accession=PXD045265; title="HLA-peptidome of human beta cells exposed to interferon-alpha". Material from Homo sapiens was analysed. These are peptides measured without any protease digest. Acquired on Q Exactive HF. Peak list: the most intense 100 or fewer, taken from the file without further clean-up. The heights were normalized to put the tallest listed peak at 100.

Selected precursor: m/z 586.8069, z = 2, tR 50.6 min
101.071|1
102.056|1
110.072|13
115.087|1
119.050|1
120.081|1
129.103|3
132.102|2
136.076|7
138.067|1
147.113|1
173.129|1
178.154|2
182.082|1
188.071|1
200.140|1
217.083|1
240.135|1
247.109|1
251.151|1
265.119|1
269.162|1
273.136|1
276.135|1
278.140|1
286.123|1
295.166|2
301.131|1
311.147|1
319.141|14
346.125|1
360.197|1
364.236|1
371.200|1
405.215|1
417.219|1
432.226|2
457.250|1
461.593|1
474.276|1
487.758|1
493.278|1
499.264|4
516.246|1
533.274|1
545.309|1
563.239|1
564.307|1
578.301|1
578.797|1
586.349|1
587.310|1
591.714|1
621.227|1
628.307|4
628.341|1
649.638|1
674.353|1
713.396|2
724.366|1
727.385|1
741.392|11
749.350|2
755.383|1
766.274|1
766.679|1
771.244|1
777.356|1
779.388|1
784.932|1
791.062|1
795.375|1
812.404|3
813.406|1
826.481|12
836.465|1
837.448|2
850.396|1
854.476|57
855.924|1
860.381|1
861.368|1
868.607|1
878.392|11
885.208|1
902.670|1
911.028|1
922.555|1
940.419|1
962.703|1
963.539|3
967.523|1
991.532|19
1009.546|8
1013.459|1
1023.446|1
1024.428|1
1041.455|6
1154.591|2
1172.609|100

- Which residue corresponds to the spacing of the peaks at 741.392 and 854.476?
  The spacing comes out at 113.084. That corresponds to leucine or isoleucine (L/I), residue mass 113.084.

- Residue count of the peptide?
  9 residues.

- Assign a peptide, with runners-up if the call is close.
  1) RLNDELLHY, 0.99

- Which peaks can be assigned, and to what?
  1172.609 (parent), 854.476 (b7), 991.532 (b8), 319.141 (y2), 110.072 (Imm-H), 826.481 (a7), 741.392 (b6), 136.076 (Imm-Y), 499.264 (b4), 628.307 (b5), 963.539 (a8), 432.226 (y3), 837.448 (b7-NH3), 713.396 (a6), 674.353 (y5), 301.131 (y2-H2O), 251.151 (LH internal), 545.309 (y4), 724.366 (b6-NH3), 102.056 (Imm-E), 182.082 (y1), 578.301 (parent-NH3++), 371.200 (b6++), 493.278 (ELLH internal), 836.465 (b7-H2O), 487.758 (b8-NH3++), 364.236 (LLH internal)

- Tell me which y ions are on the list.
  y1, y2, y3, y4 and y5.

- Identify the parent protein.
  Probable E3 ubiquitin-protein ligase HECTD4 (HECTD4, Q9Y4D8), residues 401 to 409.

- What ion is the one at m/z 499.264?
  For m/z 499.264, the assignment is b4: the first 4 residues (RLND), charge 1+.

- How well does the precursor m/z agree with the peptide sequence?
  The calculated m/z equals 586.8066; accordingly, the error equals +0.6 ppm.